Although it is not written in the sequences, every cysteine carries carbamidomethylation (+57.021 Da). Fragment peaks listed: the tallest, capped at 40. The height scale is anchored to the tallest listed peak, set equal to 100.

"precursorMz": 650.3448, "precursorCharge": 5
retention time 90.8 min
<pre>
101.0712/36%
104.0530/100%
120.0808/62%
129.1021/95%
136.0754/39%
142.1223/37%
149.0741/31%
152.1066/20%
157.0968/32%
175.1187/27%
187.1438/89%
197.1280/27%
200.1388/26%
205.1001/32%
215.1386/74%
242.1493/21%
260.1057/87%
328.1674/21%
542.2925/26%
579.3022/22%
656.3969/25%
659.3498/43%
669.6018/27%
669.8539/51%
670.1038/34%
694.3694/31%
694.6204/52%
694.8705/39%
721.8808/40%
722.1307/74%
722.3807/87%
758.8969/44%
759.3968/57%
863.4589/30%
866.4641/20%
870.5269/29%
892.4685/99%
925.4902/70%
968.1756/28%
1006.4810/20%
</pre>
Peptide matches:
1. LTMQVSSLQREPFTIAQGKGQKLCEIER, probability 90%
Modifications: only the fixed ones; Molecular formula: C139H235N41O44S2; Calculated mass: 3246.6853 Da; Backbone bonds with an ion: 9 of 27; Source protein: Protein DEK (DEK, P35659); Location: 66-93; Organism: Homo sapiens; Measured neutral mass: 3246.688 Da
Peak labels:
- 101.0712: imm. Q
- 104.0530: imm. M
- 120.0808: imm. F
- 175.1187: y1
- 187.1438: a2
- 197.1280: b2-H2O
- 215.1386: b2
- 242.1493: int LQ
- 260.1057: int MQ
- 328.1674: b3-H2O
- 659.3498: y11++
- 758.8969: y13++
- 759.3968: b13++
- 863.4589: y22+++
- 866.4641: b15++
- 892.4685: y23+++
- 925.4902: y24+++
- 968.1756: y25+++

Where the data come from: The sample under study is from Homo sapiens. Cleaved with trypsin. Note that fragmentation was by HCD.